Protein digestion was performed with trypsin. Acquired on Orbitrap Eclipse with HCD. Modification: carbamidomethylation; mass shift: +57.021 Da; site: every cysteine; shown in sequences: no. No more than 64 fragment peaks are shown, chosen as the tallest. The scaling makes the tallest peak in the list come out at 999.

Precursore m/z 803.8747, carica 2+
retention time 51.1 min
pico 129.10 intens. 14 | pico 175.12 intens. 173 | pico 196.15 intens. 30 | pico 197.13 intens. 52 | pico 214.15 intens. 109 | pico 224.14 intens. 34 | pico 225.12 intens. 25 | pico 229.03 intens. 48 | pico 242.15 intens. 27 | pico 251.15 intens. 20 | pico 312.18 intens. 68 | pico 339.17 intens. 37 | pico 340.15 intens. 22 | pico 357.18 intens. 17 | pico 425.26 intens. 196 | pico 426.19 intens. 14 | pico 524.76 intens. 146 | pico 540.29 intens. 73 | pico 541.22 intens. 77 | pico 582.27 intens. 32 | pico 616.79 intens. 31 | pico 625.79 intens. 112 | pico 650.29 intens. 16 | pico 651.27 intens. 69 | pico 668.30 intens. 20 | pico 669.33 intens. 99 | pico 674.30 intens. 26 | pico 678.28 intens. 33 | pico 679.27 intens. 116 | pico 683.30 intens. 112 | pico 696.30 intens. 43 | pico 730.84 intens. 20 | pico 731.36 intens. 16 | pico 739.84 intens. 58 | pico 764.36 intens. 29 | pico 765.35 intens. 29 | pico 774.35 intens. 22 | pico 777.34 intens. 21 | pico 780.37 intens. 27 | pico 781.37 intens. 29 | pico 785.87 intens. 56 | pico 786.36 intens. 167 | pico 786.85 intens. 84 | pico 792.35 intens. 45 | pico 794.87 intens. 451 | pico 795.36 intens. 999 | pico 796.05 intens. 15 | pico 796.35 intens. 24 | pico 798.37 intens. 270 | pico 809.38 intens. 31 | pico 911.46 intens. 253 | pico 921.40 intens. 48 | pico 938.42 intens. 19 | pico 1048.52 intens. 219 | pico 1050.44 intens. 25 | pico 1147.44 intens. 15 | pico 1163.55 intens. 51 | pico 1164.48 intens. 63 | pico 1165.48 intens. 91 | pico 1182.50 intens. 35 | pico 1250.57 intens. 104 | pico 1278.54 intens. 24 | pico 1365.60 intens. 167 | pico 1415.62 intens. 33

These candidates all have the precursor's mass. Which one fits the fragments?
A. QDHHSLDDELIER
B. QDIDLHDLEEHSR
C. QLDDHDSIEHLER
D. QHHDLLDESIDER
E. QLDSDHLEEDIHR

E fits best. Tally of matched b and y ions: 2 for A, 5 for B, 8 for C, 2 for D and 22 for E.

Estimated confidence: high, 99%
Ions assigned:
- 175.12: y1
- 214.15: a2
- 224.14: b2-H2O
- 225.12: b2-NH3
- 242.15: b2
- 251.15: int(HL)
- 312.18: y2
- 339.17: b3-H2O
- 340.15: b3-NH3
- 357.18: b3
- 425.26: y3
- 426.19: b4-H2O
- 524.76: y8(2+)
- 540.29: y4
- 541.22: b5-H2O
- 582.27: y9(2+)
- 616.79: y10-H2O(2+)
- 625.79: y10(2+)
- 668.30: a6
- 669.33: y5
- 674.30: y11-H2O(2+)
- 678.28: b6-H2O
- 679.27: b6-NH3
- 683.30: y11(2+)
- 696.30: b6
- 730.84: y12-H2O(2+)
- 739.84: y12(2+)
- 780.37: y6-H2O
- 792.35: b7-NH3
- 794.87: parent-H2O(2+)
- 795.36: parent-NH3(2+)
- 798.37: y6
- 809.38: b7
- 911.46: y7
- 921.40: b8-NH3
- 938.42: b8
- 1048.52: y8
- 1050.44: b9-NH3
- 1163.55: y9
- 1164.48: b10-H2O
- 1165.48: b10-NH3
- 1182.50: b10
- 1250.57: y10
- 1278.54: b11-NH3
- 1365.60: y11
- 1415.62: b12-NH3